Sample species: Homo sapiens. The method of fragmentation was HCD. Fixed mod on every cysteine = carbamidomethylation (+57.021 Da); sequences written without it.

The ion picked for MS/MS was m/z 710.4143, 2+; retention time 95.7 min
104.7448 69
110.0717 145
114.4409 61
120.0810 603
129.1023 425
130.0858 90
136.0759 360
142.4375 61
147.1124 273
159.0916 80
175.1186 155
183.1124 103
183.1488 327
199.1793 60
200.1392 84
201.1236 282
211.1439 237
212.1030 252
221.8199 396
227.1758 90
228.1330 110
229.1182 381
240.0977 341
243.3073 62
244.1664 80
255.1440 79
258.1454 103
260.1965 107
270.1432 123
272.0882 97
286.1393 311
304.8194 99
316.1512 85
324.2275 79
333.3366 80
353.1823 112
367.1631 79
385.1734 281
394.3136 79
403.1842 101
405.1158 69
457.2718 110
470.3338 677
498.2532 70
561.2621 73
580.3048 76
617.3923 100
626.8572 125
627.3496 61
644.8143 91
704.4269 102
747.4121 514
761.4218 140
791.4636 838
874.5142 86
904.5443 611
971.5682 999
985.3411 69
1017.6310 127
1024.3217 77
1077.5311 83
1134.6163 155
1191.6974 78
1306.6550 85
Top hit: LDSSLISSFPLLK
Certainty: 0.90
Other candidates: none found
Molecular formula: C66H110N14O20
Precursor mass error: +8.4 ppm
Residues whose order the peaks leave open: L1-D2, P10-L11
Assignments:
147.1124	y1
260.1965	y2
470.3338	y4
617.3923	y5
704.4269	y6
791.4636	y7
904.5443	y8
1017.6310	y9
1191.6974	y11
229.1182	b2
316.1512	b3
403.1842	b4
129.1023	y1-H2O
130.0858	y1-NH3
385.1734	b4-H2O
498.2532	b5-H2O
201.1236	a2
324.2275	int PLL
120.0810	immonium F